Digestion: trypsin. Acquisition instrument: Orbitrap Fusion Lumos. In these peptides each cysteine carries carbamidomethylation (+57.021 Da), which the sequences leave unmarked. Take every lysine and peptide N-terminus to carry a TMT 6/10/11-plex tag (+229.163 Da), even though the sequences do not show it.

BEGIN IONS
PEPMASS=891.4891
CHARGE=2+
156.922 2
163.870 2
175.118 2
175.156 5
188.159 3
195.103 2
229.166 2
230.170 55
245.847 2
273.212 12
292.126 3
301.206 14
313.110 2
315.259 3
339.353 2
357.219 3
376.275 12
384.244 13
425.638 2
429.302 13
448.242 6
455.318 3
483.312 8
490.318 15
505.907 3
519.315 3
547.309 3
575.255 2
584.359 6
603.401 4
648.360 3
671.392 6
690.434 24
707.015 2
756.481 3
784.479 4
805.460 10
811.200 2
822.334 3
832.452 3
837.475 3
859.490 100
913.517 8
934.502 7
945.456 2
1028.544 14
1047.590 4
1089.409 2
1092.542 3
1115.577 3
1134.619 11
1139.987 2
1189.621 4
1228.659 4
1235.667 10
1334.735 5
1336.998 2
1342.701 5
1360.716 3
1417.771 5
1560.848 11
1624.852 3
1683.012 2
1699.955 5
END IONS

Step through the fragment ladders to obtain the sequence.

Precursor at m/z 891.4891 and 2+, hence neutral mass 1780.964 Da.

y ions, from the C-terminus, starting at water plus a proton (19.018):
y1 376.275: +357.257 = K(+229.16)
y2 490.318: +114.043 = N
y3 603.401: +113.083 = L/I
y4 690.434: +87.033 = S
y5 805.460: +115.026 = D
y6 934.502: +129.042 = E
y7 1047.590: +113.088 = L/I
y8 1134.619: +87.029 = S
y9 1235.667: +101.048 = T
y10 1334.735: +99.068 = V
Last y -> MH+ (whole peptide): 447.24 = a gap (could be A + M(+15.99), or M + S, after taking off the terminal +229.16, in either order)

Here is the b series, read from the N-terminus and starting from a proton (1.007):
b1 301.206: +300.199 = A with the terminal +229.16
b2 448.242: +147.036 = M(+15.99)
b3 547.309: +99.067 = V
b4 648.360: +101.051 = T
b 1092.542: +444.182 = an unread stretch

The matched sequence, AM(ox)VTSLEDSLNK, has a theoretical mass of 1780.965 Da. The mass differences alone cannot distinguish L from I.

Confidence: 0.99
Assigned peaks: 230.170 is whole tag | 273.212 is a1 | 301.206 is b1 | 376.275 is y1 | 384.244 is b2-CH4SO | 448.242 is b2 | 483.312 is b3-CH4SO | 490.318 is y2 | 519.315 is a3 | 547.309 is b3 | 584.359 is b4-CH4SO | 603.401 is y3 | 648.360 is b4 | 671.392 is b5-CH4SO | 690.434 is y4 | 784.479 is b6-CH4SO | 805.460 is y5 | 859.490 is prec-CH4SO(2+) | 913.517 is b7-CH4SO | 934.502 is y6 | 1028.544 is b8-CH4SO | 1047.590 is y7 | 1092.542 is b8 | 1115.577 is b9-CH4SO | 1134.619 is y8 | 1228.659 is b10-CH4SO | 1235.667 is y9 | 1334.735 is y10 | 1342.701 is b11-CH4SO | 1417.771 is y11-CH4SO